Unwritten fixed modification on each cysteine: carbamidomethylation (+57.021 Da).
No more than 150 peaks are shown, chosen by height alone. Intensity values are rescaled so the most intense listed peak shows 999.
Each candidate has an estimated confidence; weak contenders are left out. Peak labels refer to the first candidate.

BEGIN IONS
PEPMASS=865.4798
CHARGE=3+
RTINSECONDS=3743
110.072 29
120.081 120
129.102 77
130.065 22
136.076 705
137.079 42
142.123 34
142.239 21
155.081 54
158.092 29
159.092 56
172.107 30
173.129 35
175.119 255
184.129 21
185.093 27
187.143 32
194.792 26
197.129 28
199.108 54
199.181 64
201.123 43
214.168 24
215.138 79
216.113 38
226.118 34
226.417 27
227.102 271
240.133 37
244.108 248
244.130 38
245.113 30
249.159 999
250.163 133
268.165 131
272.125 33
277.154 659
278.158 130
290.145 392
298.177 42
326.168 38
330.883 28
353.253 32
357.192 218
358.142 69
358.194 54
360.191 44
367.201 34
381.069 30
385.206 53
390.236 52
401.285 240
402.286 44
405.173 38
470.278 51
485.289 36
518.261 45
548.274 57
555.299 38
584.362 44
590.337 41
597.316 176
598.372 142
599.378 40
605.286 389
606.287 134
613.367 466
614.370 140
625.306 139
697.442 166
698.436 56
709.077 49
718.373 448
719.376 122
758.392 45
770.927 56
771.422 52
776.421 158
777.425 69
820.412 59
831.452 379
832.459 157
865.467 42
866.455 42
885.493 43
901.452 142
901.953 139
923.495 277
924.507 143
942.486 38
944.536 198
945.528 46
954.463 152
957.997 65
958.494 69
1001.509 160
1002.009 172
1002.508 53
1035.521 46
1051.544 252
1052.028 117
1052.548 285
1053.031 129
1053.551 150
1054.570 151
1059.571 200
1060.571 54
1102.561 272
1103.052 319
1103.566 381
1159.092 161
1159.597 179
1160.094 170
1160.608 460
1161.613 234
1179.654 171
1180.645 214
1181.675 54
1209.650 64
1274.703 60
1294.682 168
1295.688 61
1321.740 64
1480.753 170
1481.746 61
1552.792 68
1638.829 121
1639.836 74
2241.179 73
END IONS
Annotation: 158.09 y1-NH3, 159.09 imm. W, 175.12 y1, 268.17 b3-NH3, 290.15 y2, 357.19 int(GWL), 358.14 int(PEM), 358.19 int(GWL) isotope, 405.17 y3, 470.28 int(GWLL), 485.29 int(KGWL), 518.26 y4, 584.36 b5, 605.29 y5, 606.29 y5 isotope, 625.31 int(PEMPGL), 697.44 b6, 718.37 y6, 719.38 y6 isotope, 770.93 y14++, 771.42 y14++ isotope, 831.45 y7, 832.46 y22+++, 944.54 y8, 1054.57 b9, 1059.57 y9, 1060.57 y9 isotope, 1160.61 y10, 1161.61 y10 isotope, 1321.74 b12
Top candidate: VKGWLLPEMPGLITDILLSLDDR
Estimated probability: 99%
PTMs: none
Monoisotopic mass: 2593.4189 Da
Intensity explained: 29%
Protein match: Methanethiol oxidase (SELENBP1, Q13228)
Residues: 298-320
Residues whose order the peaks leave open: K2-L5, P7-M9, P10-L12
Likely interfering peptide: LYITTSLYSAWDKQFYPDLIR, charge 3, m/z 865.12; its peaks: 277.15 b2, 390.24 b3, 401.29 y3, 613.37 y5, 923.50 y7, 1179.65 y9, 1294.68 y10, 1480.75 y11, 1638.83 y13

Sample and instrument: Biological source: Homo sapiens. Protein digestion was performed with trypsin. Which fragmentation method? HCD.